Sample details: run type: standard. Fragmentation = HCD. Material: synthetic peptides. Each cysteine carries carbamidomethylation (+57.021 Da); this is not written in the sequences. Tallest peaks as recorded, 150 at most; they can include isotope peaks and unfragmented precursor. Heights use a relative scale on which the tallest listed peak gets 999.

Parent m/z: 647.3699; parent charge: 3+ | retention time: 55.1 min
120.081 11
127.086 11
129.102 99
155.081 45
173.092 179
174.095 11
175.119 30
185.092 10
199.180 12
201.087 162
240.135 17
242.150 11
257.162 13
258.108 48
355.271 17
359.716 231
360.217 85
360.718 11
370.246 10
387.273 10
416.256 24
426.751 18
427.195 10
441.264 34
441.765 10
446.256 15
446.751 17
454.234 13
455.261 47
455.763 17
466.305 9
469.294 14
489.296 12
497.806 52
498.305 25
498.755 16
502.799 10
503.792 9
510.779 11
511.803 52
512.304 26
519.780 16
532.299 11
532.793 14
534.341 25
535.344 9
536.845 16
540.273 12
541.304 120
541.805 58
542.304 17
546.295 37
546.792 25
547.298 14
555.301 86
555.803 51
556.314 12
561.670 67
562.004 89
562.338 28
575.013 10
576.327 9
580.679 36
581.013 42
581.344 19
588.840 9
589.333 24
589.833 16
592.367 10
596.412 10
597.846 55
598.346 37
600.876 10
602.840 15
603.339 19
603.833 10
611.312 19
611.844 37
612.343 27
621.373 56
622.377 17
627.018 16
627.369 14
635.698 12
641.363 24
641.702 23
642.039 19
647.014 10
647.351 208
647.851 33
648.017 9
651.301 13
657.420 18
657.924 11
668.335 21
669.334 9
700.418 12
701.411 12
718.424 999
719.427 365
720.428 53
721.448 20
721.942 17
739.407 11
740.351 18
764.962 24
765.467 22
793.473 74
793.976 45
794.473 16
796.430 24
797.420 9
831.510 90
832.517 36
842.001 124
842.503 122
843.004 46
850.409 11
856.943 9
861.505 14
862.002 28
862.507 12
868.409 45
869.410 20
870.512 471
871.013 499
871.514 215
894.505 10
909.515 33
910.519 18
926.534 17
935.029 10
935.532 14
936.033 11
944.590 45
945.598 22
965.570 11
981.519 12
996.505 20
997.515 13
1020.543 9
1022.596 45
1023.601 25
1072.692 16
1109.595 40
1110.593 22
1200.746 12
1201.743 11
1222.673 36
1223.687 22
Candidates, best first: {"AEGPGSQLQKLLPSFLVR": "99%"}
Mods: none
Calculated monoisotopic mass: 1939.0891 Da
Precursor mass error: -0.6 ppm
Observed mass: 1939.088 Da
Peak annotations: imm. F = 120.08 | internal GP-CO = 127.09 | internal GP = 155.08 | a2 = 173.09 | a2 M+1 = 174.10 | y1 = 175.12 | internal PS = 185.09 | b2 = 201.09 | internal QL = 242.15 | y2-NH3 = 257.16 | b3 = 258.11 | internal KLL = 355.27 | y6²⁺ = 359.72 | y6²⁺ M+1 = 360.22 | y6²⁺ M+2 = 360.72 | y3-NH3 = 370.25 | y3 = 387.27 | y7²⁺ = 416.26 | internal QLQK = 498.31 | b10²⁺ = 498.76 | y4 = 534.34 | y4 M+1 = 535.34 | y9²⁺ = 536.85 | b11-H2O²⁺ = 546.30 | b11-H2O²⁺ M+1 = 546.79 | b11-H2O²⁺ M+2 = 547.30 | b11²⁺ = 555.30 | b11²⁺ M+1 = 555.80 | y15³⁺ = 561.67 | y15³⁺ M+1 = 562.00 | y15³⁺ M+2 = 562.34 | y16³⁺ = 580.68 | y16³⁺ M+1 = 581.01 | y16³⁺ M+2 = 581.34 | y10-NH3²⁺ = 592.37 | y10²⁺ = 600.88 | b12-H2O²⁺ = 602.84 | b12-H2O²⁺ M+1 = 603.34 | internal PGSQLQ = 611.31 | b12²⁺ = 611.84 | b12²⁺ M+1 = 612.34 | y5 = 621.37 | y5 M+1 = 622.38 | precursor-H2O³⁺ = 641.36 | precursor-H2O³⁺ M+1 = 641.70 | precursor-H2O³⁺ M+2 = 642.04 | y11²⁺ = 657.42 | y11²⁺ M+1 = 657.92 | y6-H2O = 700.42 | y6 = 718.42 | y6 M+1 = 719.43 | y6 M+2 = 720.43 | y12²⁺ = 721.45 | b8 = 740.35 | y13²⁺ = 764.96 | y13²⁺ M+1 = 765.47 | y14²⁺ = 793.47 | y14²⁺ M+1 = 793.98 | y14²⁺ M+2 = 794.47 | y7 = 831.51 | y7 M+1 = 832.52 | y15²⁺ = 842.00 | y15²⁺ M+1 = 842.50 | y15²⁺ M+2 = 843.00 | b9-H2O = 850.41 | y16-H2O²⁺ = 861.51 | y16-NH3²⁺ = 862.00 | y16-NH3²⁺ M+1 = 862.51 | b9 = 868.41 | b9 M+1 = 869.41 | y16²⁺ = 870.51 | y16²⁺ M+1 = 871.01 | y16²⁺ M+2 = 871.51 | y17²⁺ = 935.03 | y17²⁺ M+1 = 935.53 | y17²⁺ M+2 = 936.03 | y8 = 944.59 | y8 M+1 = 945.60 | b10 = 996.51 | b10 M+1 = 997.52 | y9 = 1072.69 | b11 = 1109.60 | b11 M+1 = 1110.59 | y10 = 1200.75 | y10 M+1 = 1201.74 | b12 = 1222.67 | b12 M+1 = 1223.69